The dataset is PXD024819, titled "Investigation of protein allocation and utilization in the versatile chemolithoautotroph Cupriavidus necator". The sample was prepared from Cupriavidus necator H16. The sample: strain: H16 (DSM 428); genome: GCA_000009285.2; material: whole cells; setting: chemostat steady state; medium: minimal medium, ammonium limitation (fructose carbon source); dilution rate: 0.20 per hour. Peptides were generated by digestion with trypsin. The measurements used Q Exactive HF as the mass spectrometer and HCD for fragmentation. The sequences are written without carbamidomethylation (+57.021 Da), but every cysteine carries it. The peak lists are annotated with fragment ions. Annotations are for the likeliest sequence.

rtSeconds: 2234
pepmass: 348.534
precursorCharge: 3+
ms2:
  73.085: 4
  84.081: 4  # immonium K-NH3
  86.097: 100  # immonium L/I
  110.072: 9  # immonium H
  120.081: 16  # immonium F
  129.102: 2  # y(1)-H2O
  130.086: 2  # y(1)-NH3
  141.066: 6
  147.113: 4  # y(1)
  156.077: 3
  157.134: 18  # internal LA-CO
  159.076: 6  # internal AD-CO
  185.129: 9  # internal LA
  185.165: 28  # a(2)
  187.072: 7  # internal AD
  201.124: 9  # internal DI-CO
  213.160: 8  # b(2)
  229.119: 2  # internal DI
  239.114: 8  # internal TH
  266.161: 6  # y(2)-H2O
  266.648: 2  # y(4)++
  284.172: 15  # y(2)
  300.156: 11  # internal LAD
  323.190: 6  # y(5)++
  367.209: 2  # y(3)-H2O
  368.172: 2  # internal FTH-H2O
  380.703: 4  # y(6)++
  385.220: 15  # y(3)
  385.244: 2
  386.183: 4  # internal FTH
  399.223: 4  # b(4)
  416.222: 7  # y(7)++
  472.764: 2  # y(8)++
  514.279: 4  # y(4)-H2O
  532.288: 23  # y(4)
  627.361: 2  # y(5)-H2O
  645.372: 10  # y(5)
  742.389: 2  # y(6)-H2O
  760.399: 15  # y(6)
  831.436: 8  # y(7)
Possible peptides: {"VLADIFTHK": "99%"}
PTMs: none; Elemental formula: C49H78N12O13; Explained intensity: 96%; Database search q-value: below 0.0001; Protein: Metalloprotease TldD (tldD, Q0KCK6); Location: 32-40; Taxon: Cupriavidus necator; Stretches of unproven order: none